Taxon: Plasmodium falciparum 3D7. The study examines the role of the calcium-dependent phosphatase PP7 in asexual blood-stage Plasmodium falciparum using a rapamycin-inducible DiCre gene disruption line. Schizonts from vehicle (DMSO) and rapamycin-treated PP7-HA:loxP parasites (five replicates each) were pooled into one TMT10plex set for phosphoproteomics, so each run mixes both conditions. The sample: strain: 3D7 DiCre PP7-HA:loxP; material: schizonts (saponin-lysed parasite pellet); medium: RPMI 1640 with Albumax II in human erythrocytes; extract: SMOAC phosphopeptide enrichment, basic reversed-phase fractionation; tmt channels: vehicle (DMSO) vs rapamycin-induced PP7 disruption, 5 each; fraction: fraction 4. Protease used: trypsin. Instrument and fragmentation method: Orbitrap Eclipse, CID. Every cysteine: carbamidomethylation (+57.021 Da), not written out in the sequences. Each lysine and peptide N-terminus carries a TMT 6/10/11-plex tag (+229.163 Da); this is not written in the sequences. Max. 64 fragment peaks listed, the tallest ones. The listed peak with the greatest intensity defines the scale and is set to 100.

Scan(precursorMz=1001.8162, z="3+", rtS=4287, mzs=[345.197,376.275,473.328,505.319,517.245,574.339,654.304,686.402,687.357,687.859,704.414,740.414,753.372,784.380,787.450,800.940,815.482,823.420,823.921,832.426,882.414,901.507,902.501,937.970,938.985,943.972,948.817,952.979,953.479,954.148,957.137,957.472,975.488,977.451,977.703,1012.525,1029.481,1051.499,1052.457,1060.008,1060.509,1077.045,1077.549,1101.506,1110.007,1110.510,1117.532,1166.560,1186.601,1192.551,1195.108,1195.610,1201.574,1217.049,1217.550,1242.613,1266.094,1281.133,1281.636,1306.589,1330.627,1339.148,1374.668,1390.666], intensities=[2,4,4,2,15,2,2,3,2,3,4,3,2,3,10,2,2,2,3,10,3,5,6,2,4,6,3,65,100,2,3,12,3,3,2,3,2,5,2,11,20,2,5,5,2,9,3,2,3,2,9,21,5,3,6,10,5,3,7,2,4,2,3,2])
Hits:
- DGDHVEFYNKPNEDNVS[+79.9663]EK - 0.99
Elemental formula: C119[13C]12H199N29[15N]3O46P; Monoisotopic mass: 3002.4267 Da; Matched intensity: 37%; Backbone bonds with an ion: 14 of 18; Precursor neutral mass: 3002.427 Da; Order not shown by the fragments: G2-D3, P11-N12, E13-D14, N15-V16
Assigned peaks:
- 1195.610: y16-H3PO4^2+ 13C
- 1060.509: b14^2+ 13C
- 517.245: b3
- 1060.008: b14^2+
- 787.450: y5-H3PO4
- 832.426: b10^2+
- 1242.613: y9-H3PO4
- 1195.108: y16-H3PO4^2+
- 1281.636: y18-H3PO4^2+ 13C
- 1051.499: b14-NH3^2+
- 1077.549: y14-H3PO4^2+ 13C
- 376.275: y1
- 938.985: y12-H3PO4^2+
- 1281.133: y18-H3PO4^2+
- 882.414: b6
- 823.921: b10-NH3^2+
- 1012.525: y13-H3PO4^2+
- 1117.532: y14-NH3^2+
- 753.372: b5
- 574.339: y3-H3PO4
- 345.197: b1
- 823.420: b10-H2O^2+
- 1077.045: y14-H3PO4^2+
- 1192.551: b8
- 1166.560: b16^2+
- 505.319: y2
- 654.304: b4
- 937.970: b12^2+
- 1306.589: b9
- 1029.481: b7